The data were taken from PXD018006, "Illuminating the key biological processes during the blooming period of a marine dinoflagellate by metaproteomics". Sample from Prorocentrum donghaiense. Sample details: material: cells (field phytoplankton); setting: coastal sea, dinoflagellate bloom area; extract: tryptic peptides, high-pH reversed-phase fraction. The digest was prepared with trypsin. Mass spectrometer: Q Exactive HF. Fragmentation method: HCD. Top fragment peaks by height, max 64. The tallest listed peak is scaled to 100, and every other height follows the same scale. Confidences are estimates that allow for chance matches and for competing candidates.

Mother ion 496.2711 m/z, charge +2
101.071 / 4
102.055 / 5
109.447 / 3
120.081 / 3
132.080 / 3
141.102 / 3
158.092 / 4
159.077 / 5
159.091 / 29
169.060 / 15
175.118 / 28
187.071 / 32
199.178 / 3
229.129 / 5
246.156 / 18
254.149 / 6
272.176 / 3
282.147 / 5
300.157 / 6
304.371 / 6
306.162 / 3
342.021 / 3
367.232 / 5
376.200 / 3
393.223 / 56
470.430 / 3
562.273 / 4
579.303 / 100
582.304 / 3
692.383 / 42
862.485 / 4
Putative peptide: EGLLWFAR
How sure: 99%
Alternatives: none
PTMs: none
Elemental formula: C48H70N12O11
Precursor mass error: -1.1 ppm
Explained intensity: 89%
Bonds covered: 7 of 7
Source protein: Uncharacterized protein (PCOR1329_LOCUS44802, A0ABN9U345)
Protein positions: 308-315
Order not fixed by the main ion series: none
Assigned peaks: y1 at 175.12 | y2 at 246.16 | y3 at 393.22 | y4 at 579.30 | y5 at 692.38 | y7 at 862.49 | b2 at 187.07 | b3 at 300.16 | y1-NH3 at 158.09 | y2-NH3 at 229.13 | y3-NH3 at 376.20 | y4-NH3 at 562.27 | b2-H2O at 169.06 | b3-H2O at 282.15 | a1 at 102.06 | a2 at 159.08 | imm. F at 120.08 | imm. W at 159.09